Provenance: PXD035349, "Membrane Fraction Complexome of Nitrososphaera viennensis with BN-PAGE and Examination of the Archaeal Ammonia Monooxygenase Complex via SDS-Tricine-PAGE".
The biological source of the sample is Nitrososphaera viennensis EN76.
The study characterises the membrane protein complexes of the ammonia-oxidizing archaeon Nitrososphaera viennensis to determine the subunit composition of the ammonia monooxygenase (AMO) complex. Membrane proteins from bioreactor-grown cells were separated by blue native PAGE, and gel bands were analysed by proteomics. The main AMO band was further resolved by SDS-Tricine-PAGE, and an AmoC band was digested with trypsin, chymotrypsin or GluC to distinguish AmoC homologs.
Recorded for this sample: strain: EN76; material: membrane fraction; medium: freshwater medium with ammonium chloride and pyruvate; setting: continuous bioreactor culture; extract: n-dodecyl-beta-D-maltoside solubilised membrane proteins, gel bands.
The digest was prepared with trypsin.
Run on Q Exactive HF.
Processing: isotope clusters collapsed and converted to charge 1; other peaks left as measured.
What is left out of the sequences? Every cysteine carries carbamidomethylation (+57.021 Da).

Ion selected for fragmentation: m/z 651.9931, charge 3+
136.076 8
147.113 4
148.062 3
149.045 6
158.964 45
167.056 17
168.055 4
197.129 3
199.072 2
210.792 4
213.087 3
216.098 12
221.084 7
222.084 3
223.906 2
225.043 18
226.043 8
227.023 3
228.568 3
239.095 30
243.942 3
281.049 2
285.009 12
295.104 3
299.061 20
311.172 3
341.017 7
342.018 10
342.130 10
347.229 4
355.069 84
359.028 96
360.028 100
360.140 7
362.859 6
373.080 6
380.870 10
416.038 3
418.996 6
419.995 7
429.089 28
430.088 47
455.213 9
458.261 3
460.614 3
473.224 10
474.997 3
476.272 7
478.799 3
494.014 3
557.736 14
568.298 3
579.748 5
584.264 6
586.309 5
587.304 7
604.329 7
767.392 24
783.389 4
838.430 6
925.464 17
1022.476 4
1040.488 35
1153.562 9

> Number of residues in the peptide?
17 residues long.

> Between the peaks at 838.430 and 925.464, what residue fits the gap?
The distance between the peaks is 87.034, which fits the residue mass of serine (S), 87.032.

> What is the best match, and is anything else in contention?
1. ETELISQIDSAYQESLK | 99%

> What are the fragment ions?
147.11 [y1], 347.23 [y3], 476.27 [y4], 604.33 [y5], 767.39 [y6], 838.43 [y7], 925.46 [y8], 1040.49 [y9], 360.14 [b3], 473.22 [b4], 586.31 [b5], 458.26 [y4-18], 587.30 [y5-17], 1022.48 [y9-18], 213.09 [b2-18], 342.13 [b3-18], 455.21 [b4-18], 568.30 [b5-18], 783.39 [b7-18], 136.08 [Imm-Y]

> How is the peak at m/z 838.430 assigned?
The identity of the m/z 838.430 peak is y7: the last 7 residues (AYQESLK), charge 1+.